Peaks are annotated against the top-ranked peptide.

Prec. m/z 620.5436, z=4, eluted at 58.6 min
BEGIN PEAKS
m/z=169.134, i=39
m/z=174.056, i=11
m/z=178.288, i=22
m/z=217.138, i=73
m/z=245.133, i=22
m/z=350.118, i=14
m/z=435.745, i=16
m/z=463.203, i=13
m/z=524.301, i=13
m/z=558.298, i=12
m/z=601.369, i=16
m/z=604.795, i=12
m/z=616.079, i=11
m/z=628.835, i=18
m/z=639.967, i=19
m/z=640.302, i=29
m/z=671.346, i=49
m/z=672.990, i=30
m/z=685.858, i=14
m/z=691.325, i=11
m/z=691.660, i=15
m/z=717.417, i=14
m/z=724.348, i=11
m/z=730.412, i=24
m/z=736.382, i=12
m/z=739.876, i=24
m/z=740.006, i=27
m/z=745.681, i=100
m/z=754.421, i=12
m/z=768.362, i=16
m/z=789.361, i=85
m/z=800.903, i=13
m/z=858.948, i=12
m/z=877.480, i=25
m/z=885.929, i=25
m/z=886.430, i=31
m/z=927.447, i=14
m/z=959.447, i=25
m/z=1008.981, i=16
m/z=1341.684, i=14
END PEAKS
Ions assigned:
- 217.138: a2
- 245.133: b2
- 350.118: int MW[Dioxidation]
- 463.203: b3
- 558.298: y9++
- 601.369: y5
- 639.967: y15+++
- 640.302: y15+++ 13C
- 671.346: y11++
- 672.990: y16+++
- 730.412: y6
- 739.876: y12++
- 745.681: y17+++
- 789.361: y18+++
- 877.480: y7
- 885.929: y14++
- 886.430: y14++ 13C
- 927.447: y15-CH4SO++
- 959.447: y15++
- 1008.981: y16++
- 1341.684: y11
Assignment: IMW[Dioxidation]VM[Oxidation]YEHPETHFEELALR
Match probability: 0.90
PTMs: dioxidation on W3 and oxidation on M5; Molecular formula: C112H163N27O33S2; Calculated monoisotopic mass: 2478.1348 Da; Mass error: +4.2 ppm; Intensity explained: 69%; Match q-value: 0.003; Protein match: Bifunctional aldehyde-alcohol dehydrogenase AdhE (adhE, P0A9Q8); Protein positions: 554-572; Taxon: Escherichia coli; Precursor neutral mass: 2478.145 Da; Residues whose order the peaks leave open: Y6-E7, P9-E10, T11-H12, E15-R19

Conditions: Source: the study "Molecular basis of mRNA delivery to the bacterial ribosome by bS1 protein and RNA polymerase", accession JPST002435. Sampled organism(s): Escherichia coli. Sample conditions: fraction: peptide SEC fraction 8. Digestion enzyme: trypsin. Acquisition details: instrument Orbitrap Fusion Lumos, fragmentation HCD.